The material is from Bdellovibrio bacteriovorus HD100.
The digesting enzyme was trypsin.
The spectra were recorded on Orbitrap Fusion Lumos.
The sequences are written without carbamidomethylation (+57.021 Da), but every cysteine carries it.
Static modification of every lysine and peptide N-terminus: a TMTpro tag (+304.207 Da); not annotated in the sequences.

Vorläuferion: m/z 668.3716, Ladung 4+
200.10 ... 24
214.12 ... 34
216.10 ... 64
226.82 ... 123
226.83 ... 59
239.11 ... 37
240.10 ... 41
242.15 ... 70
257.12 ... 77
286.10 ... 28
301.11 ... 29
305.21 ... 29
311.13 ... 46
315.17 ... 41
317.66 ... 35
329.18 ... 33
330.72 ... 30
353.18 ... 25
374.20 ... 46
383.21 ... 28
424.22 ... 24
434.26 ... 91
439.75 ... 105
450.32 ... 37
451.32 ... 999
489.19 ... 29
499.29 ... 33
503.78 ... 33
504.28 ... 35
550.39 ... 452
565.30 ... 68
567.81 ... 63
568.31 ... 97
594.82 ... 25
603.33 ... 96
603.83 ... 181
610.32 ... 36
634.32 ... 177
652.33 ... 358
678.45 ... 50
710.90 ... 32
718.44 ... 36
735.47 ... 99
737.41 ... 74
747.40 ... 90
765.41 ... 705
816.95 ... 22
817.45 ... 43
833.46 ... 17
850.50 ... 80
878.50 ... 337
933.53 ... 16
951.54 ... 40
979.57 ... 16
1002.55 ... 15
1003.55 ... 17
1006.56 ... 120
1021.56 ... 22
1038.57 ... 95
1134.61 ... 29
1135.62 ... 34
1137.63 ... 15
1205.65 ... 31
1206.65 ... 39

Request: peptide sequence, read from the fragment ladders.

The neutral mass calculated from the precursor m/z 668.3716 and charge 4+ is 2669.457 Da.

y series | from C-terminus | start H2O + H+ (19.018):
y1 451.32: +432.30 = K(+304.21)
y2 550.39: +99.07 = V
y3 678.45: +128.06 = Q
y4 735.47: +57.02 = G
y5 850.50: +115.03 = D
y6 951.54: +101.04 = T
y7 1038.57: +87.03 = S
y8 1137.63: +99.06 = V
MH+ exceeds the last y ion by 1532.83, corresponding to unidentified residues

b ladder, starting at 1.007 for a proton, read from the N-terminus:
b1 434.26: +433.25 = E with the terminal +304.21
b2 565.30: +131.04 = M
b3 652.33: +87.03 = S
b4 765.41: +113.08 = L/I
b5 878.50: +113.09 = L/I
b6 1006.56: +128.06 = Q
b7 1134.61: +128.05 = Q
b8 1205.65: +71.04 = A

Given the precursor mass, the b ion at 1205.65 and the y ion at 1137.63 break bonds that are 328.19 apart: unidentified residues

So far the sequence reads EMSLLQQA[gap 328.19]VSTDGQVK, with masses in place of the unread parts. Leu and Ile weigh the same, so both are written L.

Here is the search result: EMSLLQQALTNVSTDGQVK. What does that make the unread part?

328.19: LTN, 328.175 by calculation
Calculated mass 2669.456 Da; observed 2669.457 Da.

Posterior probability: 0.99
Assignments:
ion	m/z
y_1	451.32
y_2	550.39
y_3	678.45
y_4	735.47
y_5	850.50
y_6	951.54
y_7	1038.57
y_8	1137.63
b_1	434.26
b_2	565.30
b_3	652.33
b_4	765.41
b_5	878.50
b_6	1006.56
b_7	1134.61
b_8	1205.65
y_4-NH3	718.44
y_5-NH3	833.46
y_6-H2O	933.53
b_3-H2O	634.32
b_4-H2O	747.40
a_4	737.41
int. QA	200.10
int. NV	214.12
int. TN	216.10
int. LQ	242.15
int. QQ	257.12
int. DGQ	301.11
int. TNV	315.17
int. LTN	329.18
cleaved tag	305.21
b_7 isotope	1135.62
b_8 isotope	1206.65